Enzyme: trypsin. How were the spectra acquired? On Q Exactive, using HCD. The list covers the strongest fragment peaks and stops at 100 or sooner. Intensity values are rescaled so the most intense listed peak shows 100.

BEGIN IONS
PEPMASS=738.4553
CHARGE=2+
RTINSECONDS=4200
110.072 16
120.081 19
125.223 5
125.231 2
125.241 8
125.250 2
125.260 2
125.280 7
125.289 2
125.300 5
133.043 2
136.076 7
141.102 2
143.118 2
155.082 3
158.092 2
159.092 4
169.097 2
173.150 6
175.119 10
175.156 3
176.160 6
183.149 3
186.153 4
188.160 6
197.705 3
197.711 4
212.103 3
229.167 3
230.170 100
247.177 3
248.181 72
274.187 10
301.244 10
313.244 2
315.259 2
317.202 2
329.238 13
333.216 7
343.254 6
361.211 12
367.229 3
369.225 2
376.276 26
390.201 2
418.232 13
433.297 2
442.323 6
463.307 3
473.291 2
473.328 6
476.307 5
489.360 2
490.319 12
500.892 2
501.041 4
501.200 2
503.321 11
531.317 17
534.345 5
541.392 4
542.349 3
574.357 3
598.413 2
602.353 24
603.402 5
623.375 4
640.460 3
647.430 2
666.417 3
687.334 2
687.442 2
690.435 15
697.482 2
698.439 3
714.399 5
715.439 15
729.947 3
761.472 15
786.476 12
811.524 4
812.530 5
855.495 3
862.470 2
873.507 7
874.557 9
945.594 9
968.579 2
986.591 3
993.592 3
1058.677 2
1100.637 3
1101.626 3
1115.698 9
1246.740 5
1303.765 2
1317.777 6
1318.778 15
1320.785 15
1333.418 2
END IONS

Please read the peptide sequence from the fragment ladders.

Precursor neutral mass is 1474.896 Da (m/z 738.4553, charge state 2+).

y ions in order from the C-terminus, measured from water plus a proton (19.018):
y1 376.276: +357.258 = K(+229.16)
y2 490.319: +114.043 = N
y3 603.402: +113.083 = L/I
y4 690.435: +87.033 = S
y5 761.472: +71.037 = A
y6 874.557: +113.085 = L/I
y7 945.594: +71.037 = A
y8 1058.677: +113.083 = L/I
y9 1115.698: +57.021 = G
From the last y ion to the whole peptide (MH+): 360.21 = M with the terminal +229.16

Beginning at a proton (1.007), read the b ions from the N-terminus:
b1 361.211: +360.204 = M with the terminal +229.16
b2 418.232: +57.021 = G
b3 531.317: +113.085 = L/I
b4 602.353: +71.036 = A
b5 715.439: +113.086 = L/I
b6 786.476: +71.037 = A
b7 873.507: +87.031 = S
b8 986.591: +113.084 = L/I
b9 1100.637: +114.046 = N
End of the b ladder to MH+ - H2O: 357.26 = K(+229.16)

Calculated mass 1474.895 Da; matched peptide (+229.16)-MGLALASLNK(+229.16). Note that the steps do not separate L from I.

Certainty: firm
Peak identities: tag ion 230.17, a1 333.22, b1 361.21, y1 376.28, b2 418.23, y2 490.32, a3 503.32, b3 531.32, a4 574.36, b4 602.35, y3 603.40, a5 687.44, y4 690.44, b5 715.44, p-NH3^2 729.95, y5 761.47, b6 786.48, b7-H2O 855.50, b7 873.51, y6 874.56, y7 945.59, b8-H2O 968.58, b8 986.59, y8 1058.68, b9 1100.64, y9 1115.70